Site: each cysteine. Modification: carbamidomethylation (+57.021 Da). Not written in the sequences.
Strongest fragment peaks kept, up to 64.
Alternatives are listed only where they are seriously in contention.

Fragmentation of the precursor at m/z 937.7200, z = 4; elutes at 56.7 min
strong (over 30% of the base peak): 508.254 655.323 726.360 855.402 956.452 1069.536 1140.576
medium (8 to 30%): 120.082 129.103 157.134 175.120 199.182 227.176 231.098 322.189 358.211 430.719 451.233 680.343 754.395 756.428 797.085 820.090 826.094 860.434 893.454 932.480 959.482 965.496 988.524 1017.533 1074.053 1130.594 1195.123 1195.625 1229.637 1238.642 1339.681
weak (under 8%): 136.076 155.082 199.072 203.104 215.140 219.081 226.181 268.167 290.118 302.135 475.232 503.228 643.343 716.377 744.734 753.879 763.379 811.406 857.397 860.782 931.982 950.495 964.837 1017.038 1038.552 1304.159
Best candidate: KMVFHITTGSQEFDKLLGGGIESMAITEAFGEFR isolated at M+1
Est. probability: 0.90
Explained intensity: 78% | Backbone bonds with an ion: 21 of 33 | Protein: Meiotic recombination protein DMC1/LIM15 homolog (DMC1, Q14565) | Position in protein: 96-129 | Observed mass: 3746.851 Da (M+1 peak) | Order taken from the database: K1-H5, T7-E12, D14-L16
Labelled peaks:
mz,ion
120.082,immonium F
175.120,y1
199.182,internal-LL-CO
203.104,internal-TT
215.140,internal-IT
219.081,internal-SM
227.176,internal-LL
231.098,internal-TE
290.118,internal-SMA
302.135,internal-TEA
322.189,y2
451.233,y3
508.254,y4
643.343,b5
655.323,y5
680.343,b12++
716.377,b20+++
726.360,y6
753.879,b13++
756.428,b6
797.085,b22+++
826.094,b23+++
855.402,y7
893.454,b25+++
931.982,b16++
932.480,b16++ iso1
956.452,y8
964.837,b27+++
988.524,b17++
1017.038,b18++
1017.533,b18++ iso1
1069.536,y9
1074.053,b20++
1130.594,b21++
1140.576,y10
1195.123,b22++
1195.625,b22++ iso1
1229.637,b23-H2O++
1238.642,b23++
1304.159,b24++
1339.681,b25++

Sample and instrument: The sample originates from Homo sapiens. Digested with trypsin. Fragmentation | HCD.